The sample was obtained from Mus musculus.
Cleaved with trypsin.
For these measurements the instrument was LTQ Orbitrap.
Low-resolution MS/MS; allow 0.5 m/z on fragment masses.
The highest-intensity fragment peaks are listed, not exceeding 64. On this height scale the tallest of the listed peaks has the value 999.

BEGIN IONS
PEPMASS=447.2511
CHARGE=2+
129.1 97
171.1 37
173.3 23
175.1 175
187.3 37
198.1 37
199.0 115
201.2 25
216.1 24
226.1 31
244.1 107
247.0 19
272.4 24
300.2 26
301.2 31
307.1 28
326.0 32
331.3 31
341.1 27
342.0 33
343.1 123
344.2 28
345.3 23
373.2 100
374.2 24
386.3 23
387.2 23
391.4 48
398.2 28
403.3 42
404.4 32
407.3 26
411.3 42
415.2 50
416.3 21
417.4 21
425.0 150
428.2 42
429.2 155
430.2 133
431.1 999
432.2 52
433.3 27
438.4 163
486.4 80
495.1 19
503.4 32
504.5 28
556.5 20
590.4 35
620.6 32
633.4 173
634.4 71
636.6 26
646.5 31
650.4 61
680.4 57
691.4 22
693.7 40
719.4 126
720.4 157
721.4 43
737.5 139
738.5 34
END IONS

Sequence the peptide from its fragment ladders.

The uncharged mass of the precursor at m/z 447.2511 (2+) is 892.488 Da.

Reading from the C-terminal end, the y series starts at water plus a proton (19.018):
y1 175.1: +156.1 = R
y2 331.3: +156.2 = R
y4 503.4: +172.1 = tentatively A + T, or D + G, order unknown
y5 650.4: +147.0 = F
y6 737.5: +87.1 = S
Final y -> MH+: 156.0 = V with the terminal +57.02

b series from the N-terminal end, starting value H+ (1.007):
b2 244.1: +243.1 = tentatively D + K/Q, or E + N, or G + W, or R + S, order unknown
b3 391.4: +147.3 = F
b 719.4: +328.0 = an unread stretch
Subtracting water and the last b ion from MH+: 156.1 = R

Sequence with mass gaps: [Carbamidomethyl]-VSF[gap 172.1]RR.

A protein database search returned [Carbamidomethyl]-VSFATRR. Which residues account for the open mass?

AT weighs 172.085, for the gap of 172.1.
Total: 892.488 Da calculated, 892.488 Da from the precursor.

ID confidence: 0.85
Peak annotations: 129.1 [a1]; 175.1 [y1]; 216.1 [a2]; 226.1 [b2-H2O]; 244.1 [b2]; 331.3 [y2]; 373.2 [b3-H2O]; 374.2 [b3-H2O isotope]; 391.4 [b3]; 438.4 [prec-H2O 2+]; 503.4 [y4]; 633.4 [y5-NH3]; 634.4 [y5-NH3 isotope]; 650.4 [y5]; 719.4 [b6]; 720.4 [y6-NH3]; 721.4 [y6-NH3 isotope]; 737.5 [y6]; 738.5 [y6 isotope]